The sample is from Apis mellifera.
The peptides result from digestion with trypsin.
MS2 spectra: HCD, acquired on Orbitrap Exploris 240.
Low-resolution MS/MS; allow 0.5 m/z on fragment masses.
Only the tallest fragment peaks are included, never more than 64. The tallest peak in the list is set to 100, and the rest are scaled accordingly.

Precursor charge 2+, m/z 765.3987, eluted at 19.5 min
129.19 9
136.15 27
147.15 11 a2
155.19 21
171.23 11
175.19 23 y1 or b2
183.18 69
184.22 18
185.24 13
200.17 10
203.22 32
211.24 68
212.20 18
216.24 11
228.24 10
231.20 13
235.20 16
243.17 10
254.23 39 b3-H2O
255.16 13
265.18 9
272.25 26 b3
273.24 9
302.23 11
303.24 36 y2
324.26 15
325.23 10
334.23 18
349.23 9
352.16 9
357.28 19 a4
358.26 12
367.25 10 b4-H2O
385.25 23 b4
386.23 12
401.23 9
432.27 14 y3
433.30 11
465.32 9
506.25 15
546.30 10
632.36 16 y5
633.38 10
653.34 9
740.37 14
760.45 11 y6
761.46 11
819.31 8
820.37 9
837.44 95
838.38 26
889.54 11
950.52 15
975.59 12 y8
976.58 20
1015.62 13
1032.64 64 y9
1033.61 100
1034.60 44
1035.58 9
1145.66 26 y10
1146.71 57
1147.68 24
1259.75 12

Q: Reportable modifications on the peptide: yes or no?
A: Modifications to report: none.

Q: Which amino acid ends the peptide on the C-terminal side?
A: R (arginine).

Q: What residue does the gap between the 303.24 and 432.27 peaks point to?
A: The gap equals 129.03 and corresponds to glutamate (E), which has a residue mass of 129.04.

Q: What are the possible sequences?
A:
1) SSPLLGSQQSIEQR (very high, 99%)

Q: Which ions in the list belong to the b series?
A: b3 and b4.

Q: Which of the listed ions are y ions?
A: y2, y3, y5, y6, y8, y9 and y10.